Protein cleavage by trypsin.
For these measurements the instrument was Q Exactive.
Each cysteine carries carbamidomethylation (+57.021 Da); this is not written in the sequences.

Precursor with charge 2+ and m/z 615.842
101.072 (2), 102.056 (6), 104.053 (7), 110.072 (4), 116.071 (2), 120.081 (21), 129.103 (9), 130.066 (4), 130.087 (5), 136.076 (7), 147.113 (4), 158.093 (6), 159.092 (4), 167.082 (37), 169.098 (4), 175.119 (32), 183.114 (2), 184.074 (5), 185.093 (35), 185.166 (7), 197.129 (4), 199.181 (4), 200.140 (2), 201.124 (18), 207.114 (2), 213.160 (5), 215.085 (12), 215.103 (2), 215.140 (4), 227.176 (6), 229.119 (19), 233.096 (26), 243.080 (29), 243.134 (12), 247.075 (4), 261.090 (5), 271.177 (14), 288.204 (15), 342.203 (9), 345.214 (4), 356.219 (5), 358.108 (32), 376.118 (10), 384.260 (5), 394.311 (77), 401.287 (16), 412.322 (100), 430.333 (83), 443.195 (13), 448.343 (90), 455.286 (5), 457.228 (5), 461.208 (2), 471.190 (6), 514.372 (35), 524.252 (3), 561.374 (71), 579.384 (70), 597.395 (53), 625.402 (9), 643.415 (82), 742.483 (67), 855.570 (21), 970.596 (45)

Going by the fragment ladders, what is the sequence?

Precursor: m/z 615.842; charge: 2+; neutral mass: 1229.669 Da.

y ions, from the C-terminus, starting at water plus a proton (19.018):
y1 175.119: +156.101 = R
y2 288.204: +113.085 = L/I
y3 401.287: +113.083 = L/I
y4 514.372: +113.085 = L/I
y5 643.415: +129.043 = E
y6 742.483: +99.068 = V
y7 855.570: +113.087 = L/I
y8 970.596: +115.026 = D
From the final y ion to the whole peptide (MH+): 260.08 = a gap that could be E + M

b fragments, read from the N-terminus, starting with one proton (1.007):
b2 261.090: +260.083 = a gap that could be E + M
b3 376.118: +115.028 = D

Together the steps give (260.083 Da)DLVELLLR, with each open stretch written as its mass. Read L as L or I.

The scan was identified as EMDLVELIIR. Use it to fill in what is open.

260.083 Da is EM, whose residues add up to 260.083.
Its calculated mass is 1229.669 Da, and the precursor gives 1229.669.

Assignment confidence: near certain, 99%
Fragment matches: 175.119 = y_1, 288.204 = y_2, 401.287 = y_3, 514.372 = y_4, 643.415 = y_5, 742.483 = y_6, 855.570 = y_7, 970.596 = y_8, 261.090 = b_2, 376.118 = b_3, 158.093 = y_1-NH3, 271.177 = y_2-NH3, 384.260 = y_3-NH3, 625.402 = y_5-H2O, 243.080 = b_2-H2O, 358.108 = b_3-H2O, 471.190 = b_4-H2O, 102.056 = a_1, 233.096 = a_2, 342.203 = int(LVE), 356.219 = int(ELI), 455.286 = int(LVEL), 457.228 = int(DLVE), 104.053 = imm. M